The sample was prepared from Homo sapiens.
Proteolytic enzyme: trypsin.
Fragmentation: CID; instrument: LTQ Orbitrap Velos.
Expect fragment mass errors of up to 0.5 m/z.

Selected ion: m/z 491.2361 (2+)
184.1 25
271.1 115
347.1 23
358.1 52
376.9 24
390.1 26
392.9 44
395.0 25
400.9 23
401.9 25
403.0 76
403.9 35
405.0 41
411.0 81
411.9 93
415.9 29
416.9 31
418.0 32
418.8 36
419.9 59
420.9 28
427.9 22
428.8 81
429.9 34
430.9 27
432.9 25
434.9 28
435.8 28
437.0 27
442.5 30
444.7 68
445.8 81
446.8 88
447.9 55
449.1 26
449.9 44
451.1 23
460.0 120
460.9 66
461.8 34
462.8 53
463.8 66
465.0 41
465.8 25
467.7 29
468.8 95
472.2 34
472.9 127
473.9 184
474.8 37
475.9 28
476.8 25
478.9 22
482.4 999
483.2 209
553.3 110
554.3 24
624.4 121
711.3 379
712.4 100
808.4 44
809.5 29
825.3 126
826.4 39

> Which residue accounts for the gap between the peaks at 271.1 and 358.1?
The match is serine (S): gap 87.0, residue mass 87.0.

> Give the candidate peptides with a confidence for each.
{"(+57.02)-VNSAYQDK": "85%", "another sequence or form": "15%"}

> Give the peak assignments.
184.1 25 ?
271.1 115 b2
347.1 23 ?
358.1 52 b3
376.9 24 ?
390.1 26 y3
392.9 44 ?
395.0 25 ?
400.9 23 ?
401.9 25 ?
403.0 76 ?
403.9 35 ?
405.0 41 ?
411.0 81 ?
411.9 93 ?
415.9 29 ?
416.9 31 ?
418.0 32 ?
418.8 36 ?
419.9 59 ?
420.9 28 ?
427.9 22 ?
428.8 81 ?
429.9 34 ?
430.9 27 ?
432.9 25 ?
434.9 28 ?
435.8 28 ?
437.0 27 ?
442.5 30 ?
444.7 68 ?
445.8 81 ?
446.8 88 ?
447.9 55 ?
449.1 26 ?
449.9 44 ?
451.1 23 ?
460.0 120 ?
460.9 66 ?
461.8 34 ?
462.8 53 ?
463.8 66 ?
465.0 41 ?
465.8 25 ?
467.7 29 ?
468.8 95 ?
472.2 34 ?
472.9 127 ?
473.9 184 ?
474.8 37 ?
475.9 28 ?
476.8 25 ?
478.9 22 ?
482.4 999 precursor-H2O(2+)
483.2 209 ?
553.3 110 y4
554.3 24 y4 iso1
624.4 121 y5
711.3 379 y6
712.4 100 y6 iso1
808.4 44 ?
809.5 29 ?
825.3 126 y7
826.4 39 y7 iso1

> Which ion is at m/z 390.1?
It is y3 at m/z 390.1: the last 3 residues (QDK), charge 1+.

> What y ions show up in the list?
y3, y4, y5, y6 and y7.